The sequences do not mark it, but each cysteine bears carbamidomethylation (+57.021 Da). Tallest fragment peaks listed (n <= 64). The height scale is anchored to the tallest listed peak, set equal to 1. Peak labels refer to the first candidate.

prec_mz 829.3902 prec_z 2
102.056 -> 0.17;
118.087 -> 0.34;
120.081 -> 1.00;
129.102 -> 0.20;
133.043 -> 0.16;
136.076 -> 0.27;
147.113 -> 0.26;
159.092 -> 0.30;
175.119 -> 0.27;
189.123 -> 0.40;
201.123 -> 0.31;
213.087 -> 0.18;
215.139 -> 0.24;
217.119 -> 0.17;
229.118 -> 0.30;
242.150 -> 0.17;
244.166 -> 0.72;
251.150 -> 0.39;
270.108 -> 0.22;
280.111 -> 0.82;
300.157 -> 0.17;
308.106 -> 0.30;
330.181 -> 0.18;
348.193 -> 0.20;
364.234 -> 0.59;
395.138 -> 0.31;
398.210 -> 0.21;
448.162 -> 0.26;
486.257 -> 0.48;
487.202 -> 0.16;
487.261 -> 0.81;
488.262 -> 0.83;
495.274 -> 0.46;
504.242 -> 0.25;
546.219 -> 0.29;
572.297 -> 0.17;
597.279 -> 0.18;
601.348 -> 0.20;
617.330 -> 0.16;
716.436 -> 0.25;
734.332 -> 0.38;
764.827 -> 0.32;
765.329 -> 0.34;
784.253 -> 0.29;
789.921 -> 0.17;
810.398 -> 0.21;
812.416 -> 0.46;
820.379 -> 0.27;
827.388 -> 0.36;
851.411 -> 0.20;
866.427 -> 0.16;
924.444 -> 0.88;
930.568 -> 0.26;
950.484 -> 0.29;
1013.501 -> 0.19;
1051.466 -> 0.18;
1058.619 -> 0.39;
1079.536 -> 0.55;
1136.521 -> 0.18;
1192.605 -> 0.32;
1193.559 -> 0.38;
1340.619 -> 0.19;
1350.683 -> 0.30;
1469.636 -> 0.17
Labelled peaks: 118.087 y1; 189.123 y2; 734.332 y7; 251.150 b2; 364.234 b3; 495.274 b4; 810.398 b7; 924.444 b8; 1136.521 b10; 1193.559 b11; 597.279 b11++; 1340.619 b12; 1469.636 b13; 300.157 y3-H2O; 504.242 y5-H2O; 820.379 prec-H2O++; 270.108 int(PDG); 546.219 int(PDGFE); 102.056 imm(E); 120.081 imm(F)
Leading candidate: IHIMPSMNPDGFEAV - near certain, 99%
PTMs: none | Intensity explained: 34% | Backbone bonds with an ion: 10 of 14

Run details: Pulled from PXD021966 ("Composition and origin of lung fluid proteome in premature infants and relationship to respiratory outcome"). The sample was taken from Homo sapiens. Sample conditions: material: tracheal aspirate; clinical group: intubated premature infant with lung injury. The protease here was trypsin. MS2 spectra: HCD, acquired on Q Exactive.